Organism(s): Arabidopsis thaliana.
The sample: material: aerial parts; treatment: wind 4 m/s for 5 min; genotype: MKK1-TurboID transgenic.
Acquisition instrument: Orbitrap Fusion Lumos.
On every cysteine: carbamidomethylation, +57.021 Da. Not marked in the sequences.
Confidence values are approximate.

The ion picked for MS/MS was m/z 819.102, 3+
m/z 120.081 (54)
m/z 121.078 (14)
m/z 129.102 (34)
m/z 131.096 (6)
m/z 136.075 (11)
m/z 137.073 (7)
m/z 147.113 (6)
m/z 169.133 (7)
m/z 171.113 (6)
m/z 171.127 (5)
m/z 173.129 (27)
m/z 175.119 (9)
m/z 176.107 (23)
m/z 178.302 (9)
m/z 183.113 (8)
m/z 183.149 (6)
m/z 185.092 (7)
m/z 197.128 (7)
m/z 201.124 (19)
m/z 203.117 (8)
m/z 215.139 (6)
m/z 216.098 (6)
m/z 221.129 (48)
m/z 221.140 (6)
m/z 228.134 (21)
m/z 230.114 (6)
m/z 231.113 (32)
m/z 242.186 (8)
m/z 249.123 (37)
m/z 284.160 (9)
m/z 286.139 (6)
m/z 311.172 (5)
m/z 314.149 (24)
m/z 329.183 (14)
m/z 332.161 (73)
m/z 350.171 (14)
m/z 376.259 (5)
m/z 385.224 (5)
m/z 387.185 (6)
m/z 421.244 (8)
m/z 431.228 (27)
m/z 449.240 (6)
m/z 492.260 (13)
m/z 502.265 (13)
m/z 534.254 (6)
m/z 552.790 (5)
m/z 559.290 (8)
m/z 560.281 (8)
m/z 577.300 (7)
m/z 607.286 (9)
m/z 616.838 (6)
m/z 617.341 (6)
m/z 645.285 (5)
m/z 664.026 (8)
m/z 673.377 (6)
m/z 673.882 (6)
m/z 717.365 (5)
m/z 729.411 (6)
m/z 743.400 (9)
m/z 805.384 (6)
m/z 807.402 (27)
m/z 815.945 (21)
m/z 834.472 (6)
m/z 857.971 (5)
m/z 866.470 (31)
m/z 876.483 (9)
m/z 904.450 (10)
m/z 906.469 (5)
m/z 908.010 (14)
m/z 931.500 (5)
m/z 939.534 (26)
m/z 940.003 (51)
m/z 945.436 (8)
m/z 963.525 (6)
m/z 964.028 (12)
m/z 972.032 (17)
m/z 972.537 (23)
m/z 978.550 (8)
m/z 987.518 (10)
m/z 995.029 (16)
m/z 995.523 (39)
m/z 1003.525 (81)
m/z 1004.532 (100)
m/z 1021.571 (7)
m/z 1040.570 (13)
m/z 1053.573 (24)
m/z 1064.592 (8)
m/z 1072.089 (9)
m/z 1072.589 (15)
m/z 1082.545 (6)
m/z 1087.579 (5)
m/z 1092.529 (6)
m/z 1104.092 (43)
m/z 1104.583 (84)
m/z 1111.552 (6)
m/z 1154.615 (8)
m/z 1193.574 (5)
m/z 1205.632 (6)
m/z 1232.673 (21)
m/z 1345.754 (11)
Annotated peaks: 175.119 [y(1) +R] | 492.260 [y(4) +M(+15.99)LG] | 607.286 [y(5) +D] | 807.402 [y(7) +SL] | 906.469 [y(8) +V] | 1003.525 [y(9) +P] | 502.265 [y(9)(2+)] | 552.790 [y(10)(2+) +T] | 1232.673 [y(11) +K] | 616.838 [y(11)(2+)] | 1345.754 [y(12) +L] | 673.377 [y(12)(2+)] | 815.945 [y(15)(2+) +GEV] | 866.470 [y(16)(2+) +T] | 940.003 [y(17)(2+) +F] | 1053.573 [y(19)(2+) +VQ] | 1104.092 [y(20)(2+) +T] | 1154.615 [y(21)(2+) +T] | 249.123 [b(2) +FT] | 350.171 [b(3) +T] | 449.240 [b(4) +V] | 577.300 [b(5) +Q] | 743.400 [y(7)-CH4SO] | 939.534 [y(9)-CH4SO] | 1040.570 [y(10)-CH4SO] | 834.472 [y(16)-CH4SO(2+)] | 908.010 [y(17)-CH4SO(2+)] | 995.029 [y(18)-H2O(2+)] | 995.523 [y(18)-NH3(2+)] | 1021.571 [y(19)-CH4SO(2+)] | 1072.089 [y(20)-CH4SO(2+)] | 231.113 [b(2)-H2O] | 332.161 [b(3)-H2O] | 431.228 [b(4)-H2O] | 559.290 [b(5)-H2O] | 1092.529 [b(10)-H2O] | 221.129 [a(2)] | 421.244 [a(4)] | 169.133 [int(PV-CO)] | 171.113 [int(LG)] | 173.129 [int(TV-CO)] | 183.113 [int(TV-H2O)] | 197.128 [int(PV)] | 201.124 [int(TV)] | 228.134 [int(VQ)] | 242.186 [int(LK)] | 284.160 [int(PVS)] | 286.139 [int(GEV)] | 311.172 [int(TVQ-H2O)] | 329.183 [int(TVQ)] | 387.185 [int(TGEV)] | 120.081 [immonium F] | 617.341 [y(11)(2+) M+1] | 673.882 [y(12)(2+) M+1] | 1004.532 [y(9) M+1] | 1072.589 [y(20)-CH4SO(2+) M+1] | 1104.583 [y(20)(2+) M+1]
Top candidate: FTTVQFTGEVLKTPVSLDM(+15.99)LGR (prob. 99%)
Monoisotopic mass: 2454.2828 Da; Matched intensity: 75%; Backbone bonds with an ion: 16 of 21